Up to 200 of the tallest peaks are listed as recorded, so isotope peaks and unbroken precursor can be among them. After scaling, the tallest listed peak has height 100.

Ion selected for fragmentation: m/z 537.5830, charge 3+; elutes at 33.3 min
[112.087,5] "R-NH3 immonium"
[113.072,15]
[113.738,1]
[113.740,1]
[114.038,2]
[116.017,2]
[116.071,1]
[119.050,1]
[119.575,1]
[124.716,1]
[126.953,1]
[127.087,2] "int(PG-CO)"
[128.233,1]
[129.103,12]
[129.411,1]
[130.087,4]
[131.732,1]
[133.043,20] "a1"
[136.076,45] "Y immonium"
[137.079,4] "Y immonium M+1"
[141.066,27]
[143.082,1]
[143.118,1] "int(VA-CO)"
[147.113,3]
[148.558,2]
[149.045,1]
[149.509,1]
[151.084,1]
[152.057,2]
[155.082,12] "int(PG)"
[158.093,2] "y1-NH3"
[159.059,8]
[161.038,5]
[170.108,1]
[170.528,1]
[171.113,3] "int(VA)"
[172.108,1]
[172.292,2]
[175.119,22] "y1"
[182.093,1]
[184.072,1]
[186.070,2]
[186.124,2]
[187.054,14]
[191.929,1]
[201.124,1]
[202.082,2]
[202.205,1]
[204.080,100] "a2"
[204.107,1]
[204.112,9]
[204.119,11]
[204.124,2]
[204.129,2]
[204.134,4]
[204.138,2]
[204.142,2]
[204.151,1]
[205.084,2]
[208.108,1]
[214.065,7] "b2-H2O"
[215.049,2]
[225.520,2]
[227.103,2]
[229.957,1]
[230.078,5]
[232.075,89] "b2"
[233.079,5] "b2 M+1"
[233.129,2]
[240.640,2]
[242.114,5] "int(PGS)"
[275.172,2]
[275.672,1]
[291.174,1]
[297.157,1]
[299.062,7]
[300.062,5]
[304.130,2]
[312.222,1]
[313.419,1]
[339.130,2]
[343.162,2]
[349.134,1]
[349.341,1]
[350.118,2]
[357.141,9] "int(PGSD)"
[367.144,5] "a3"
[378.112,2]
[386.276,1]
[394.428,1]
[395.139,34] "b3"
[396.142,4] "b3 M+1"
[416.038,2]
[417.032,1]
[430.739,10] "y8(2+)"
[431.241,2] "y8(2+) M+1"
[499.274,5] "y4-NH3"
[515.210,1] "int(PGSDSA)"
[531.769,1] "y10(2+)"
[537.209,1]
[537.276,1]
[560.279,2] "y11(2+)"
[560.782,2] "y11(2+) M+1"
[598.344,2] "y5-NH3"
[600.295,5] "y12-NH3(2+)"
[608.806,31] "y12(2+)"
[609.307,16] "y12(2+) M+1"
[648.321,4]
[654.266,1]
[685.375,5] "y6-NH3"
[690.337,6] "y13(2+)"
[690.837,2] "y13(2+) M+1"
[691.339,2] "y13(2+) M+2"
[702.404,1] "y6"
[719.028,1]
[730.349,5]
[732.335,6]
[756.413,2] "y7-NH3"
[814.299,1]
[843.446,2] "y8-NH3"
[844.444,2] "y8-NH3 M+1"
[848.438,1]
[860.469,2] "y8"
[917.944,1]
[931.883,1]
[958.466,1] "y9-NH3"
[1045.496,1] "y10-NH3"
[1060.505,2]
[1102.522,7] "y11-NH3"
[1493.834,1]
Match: C[Carbamidomethyl]AYPGSDSASVANRR
Confidence: 99%
Calculated mass: 1609.7267 Da | Intensity explained: 66% | Backbone bonds with an ion: 7 of 14 | Measured neutral mass: 1609.727 Da | Order not fixed by the main ion series: C1-A2, S6-D7, S8-A9, S10-R14

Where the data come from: Protease: trypsin. The mass spectrometer was Q Exactive.